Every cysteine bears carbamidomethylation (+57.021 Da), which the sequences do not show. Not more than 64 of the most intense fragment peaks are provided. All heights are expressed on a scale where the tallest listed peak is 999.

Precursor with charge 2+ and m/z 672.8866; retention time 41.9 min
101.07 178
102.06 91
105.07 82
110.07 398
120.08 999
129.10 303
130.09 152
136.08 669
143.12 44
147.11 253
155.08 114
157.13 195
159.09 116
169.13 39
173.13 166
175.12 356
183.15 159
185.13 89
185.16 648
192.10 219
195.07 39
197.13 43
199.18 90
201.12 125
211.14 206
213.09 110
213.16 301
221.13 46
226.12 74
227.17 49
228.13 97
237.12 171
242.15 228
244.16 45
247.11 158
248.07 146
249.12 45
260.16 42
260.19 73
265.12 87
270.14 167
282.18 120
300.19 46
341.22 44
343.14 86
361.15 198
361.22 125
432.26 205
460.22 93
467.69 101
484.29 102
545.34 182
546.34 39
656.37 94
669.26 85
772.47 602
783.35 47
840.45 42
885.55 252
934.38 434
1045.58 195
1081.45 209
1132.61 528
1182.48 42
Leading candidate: VLSCLVQIASVR, probability 0.99
Formula: C58H105N17O17S
Theoretical neutral mass: 1343.7595 Da
From protein: Exportin-7 (XPO7, Q9UIA9)
Residues: 280-291
Species: Homo sapiens
Neutral mass: 1343.759 Da
Annotation:
175.12 y1
361.22 y3
432.26 y4
545.34 y5
772.47 y7
885.55 y8
1045.58 y9
1132.61 y10
213.16 b2
300.19 b3
460.22 b4
656.37 y6-NH3
282.18 b3-H2O
185.16 a2
341.22 int(LVQ)
343.14 int(LSC-H2O)
361.15 int(LSC)
101.07 imm Q

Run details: Material from Homo sapiens was analysed. Sample conditions: run type: fraction series; strain: HCCLM3; material: cells; health: hepatocellular carcinoma; method: Q Exactive, data-dependent LC-MS/MS. Ion dissociation was performed by HCD.